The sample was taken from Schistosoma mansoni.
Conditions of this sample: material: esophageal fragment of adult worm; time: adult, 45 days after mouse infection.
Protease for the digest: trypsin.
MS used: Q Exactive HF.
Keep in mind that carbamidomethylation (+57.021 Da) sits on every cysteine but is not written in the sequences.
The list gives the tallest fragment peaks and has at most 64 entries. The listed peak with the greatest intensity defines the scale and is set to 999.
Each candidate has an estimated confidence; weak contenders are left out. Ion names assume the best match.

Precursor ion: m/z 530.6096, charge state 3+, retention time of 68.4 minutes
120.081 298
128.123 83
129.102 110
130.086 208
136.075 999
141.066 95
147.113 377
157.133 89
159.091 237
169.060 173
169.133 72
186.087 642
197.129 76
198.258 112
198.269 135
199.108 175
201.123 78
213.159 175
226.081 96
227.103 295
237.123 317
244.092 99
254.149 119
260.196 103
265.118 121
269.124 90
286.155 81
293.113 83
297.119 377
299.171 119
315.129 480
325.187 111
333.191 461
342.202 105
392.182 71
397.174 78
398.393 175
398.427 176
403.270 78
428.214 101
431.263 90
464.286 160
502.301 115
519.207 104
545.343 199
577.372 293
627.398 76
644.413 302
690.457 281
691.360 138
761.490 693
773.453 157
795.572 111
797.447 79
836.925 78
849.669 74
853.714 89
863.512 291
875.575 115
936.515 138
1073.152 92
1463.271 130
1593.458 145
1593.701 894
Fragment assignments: y1 +K at 147.11, y2 +W at 333.19, y4 +LV at 545.34, y5 +V at 644.41, y6 +E at 773.45, y7 +Y at 936.52, b2 +EN at 244.09, b3 +A at 315.13, b4 +I at 428.21, y1-H2O at 129.10, y1-NH3 at 130.09, b2-H2O at 226.08, b3-H2O at 297.12, int(EVL) at 342.20, int(YEV) at 392.18, int(PEYE) at 519.21, imm. Y at 136.08, imm. W at 159.09
Best candidate: ENAIPEYEVLVWK
Assignment confidence: very strong, 99%
Molecular formula: C75H112N16O22 | Calculated mass: 1588.8137 Da | Matched intensity: 36% | Cleavages seen: 9 of 12 | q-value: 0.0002 | Taxon: Schistosoma mansoni | Precursor neutral mass: 1588.807 Da
Apparently also in the isolation window: ANIAILGFIK/2 at m/z 530.33, with b2 at 186.09, y2 at 260.20, b3 at 299.17, y4 at 464.29, y5 at 577.37, y6 at 690.46, y7 at 761.49